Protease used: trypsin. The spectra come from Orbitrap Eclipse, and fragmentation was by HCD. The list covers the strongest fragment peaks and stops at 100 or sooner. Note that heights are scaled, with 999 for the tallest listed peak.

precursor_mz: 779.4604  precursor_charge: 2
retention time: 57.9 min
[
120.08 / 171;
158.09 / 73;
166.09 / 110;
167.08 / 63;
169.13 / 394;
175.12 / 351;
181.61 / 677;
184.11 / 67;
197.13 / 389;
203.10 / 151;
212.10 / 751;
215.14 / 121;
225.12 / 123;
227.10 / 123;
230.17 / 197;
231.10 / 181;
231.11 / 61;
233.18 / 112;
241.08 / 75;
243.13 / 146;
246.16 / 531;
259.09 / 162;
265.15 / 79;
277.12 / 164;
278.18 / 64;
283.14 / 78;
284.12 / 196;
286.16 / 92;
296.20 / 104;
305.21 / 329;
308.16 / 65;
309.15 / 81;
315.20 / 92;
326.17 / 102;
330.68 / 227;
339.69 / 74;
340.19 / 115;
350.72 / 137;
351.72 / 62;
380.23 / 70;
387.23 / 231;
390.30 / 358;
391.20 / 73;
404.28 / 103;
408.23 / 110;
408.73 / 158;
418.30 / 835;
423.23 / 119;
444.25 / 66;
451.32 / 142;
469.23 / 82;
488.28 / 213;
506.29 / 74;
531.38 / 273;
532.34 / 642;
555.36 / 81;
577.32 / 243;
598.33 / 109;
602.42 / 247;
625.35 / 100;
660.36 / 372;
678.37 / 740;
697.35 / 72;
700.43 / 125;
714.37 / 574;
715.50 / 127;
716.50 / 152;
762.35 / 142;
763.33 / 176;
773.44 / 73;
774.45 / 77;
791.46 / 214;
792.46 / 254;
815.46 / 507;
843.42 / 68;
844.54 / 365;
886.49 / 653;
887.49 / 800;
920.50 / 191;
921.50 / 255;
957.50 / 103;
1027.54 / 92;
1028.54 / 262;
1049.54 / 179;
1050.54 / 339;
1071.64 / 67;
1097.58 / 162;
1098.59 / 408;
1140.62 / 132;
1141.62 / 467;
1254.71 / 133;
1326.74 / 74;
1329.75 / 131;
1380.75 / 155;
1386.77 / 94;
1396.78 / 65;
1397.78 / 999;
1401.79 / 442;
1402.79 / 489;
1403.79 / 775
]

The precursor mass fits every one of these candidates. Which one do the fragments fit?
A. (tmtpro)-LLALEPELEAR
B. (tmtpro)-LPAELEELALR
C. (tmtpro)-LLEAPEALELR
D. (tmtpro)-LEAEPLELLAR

Candidate A.

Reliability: 99%
Fragment matches: y_1 (175.12); y_2 (246.16); y_4 (488.28); y_6 (714.37); y_7 (843.42); y_9 (1027.54); y_10 (1140.62); b_1 (418.30); b_2 (531.38); b_3 (602.42); b_4 (715.50); b_5 (844.54); y_1-NH3 (158.09); y_6-NH3 (697.35); a_1 (390.30); whole tag (305.21)